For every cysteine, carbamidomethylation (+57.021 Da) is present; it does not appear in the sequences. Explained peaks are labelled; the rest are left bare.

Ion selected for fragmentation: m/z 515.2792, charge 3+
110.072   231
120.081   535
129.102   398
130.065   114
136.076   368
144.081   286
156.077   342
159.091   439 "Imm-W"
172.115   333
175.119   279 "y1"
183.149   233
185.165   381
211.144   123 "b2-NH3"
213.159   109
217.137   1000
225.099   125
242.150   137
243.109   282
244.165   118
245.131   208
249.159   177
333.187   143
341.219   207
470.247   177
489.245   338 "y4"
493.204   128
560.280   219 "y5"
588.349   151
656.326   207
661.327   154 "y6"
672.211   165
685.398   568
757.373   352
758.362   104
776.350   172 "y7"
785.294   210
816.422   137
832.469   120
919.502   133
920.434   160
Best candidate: VKLQIWDTAGQER
Certainty: 60%
Close rivals: VKLQLWDTAGQER (prob. 25%)

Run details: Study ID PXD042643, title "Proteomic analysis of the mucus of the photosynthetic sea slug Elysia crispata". The biological material was derived from Elysia crispata. The sample: material: mucus; time: adult. Protease for the digest: trypsin. Instrument: Q Exactive, HCD.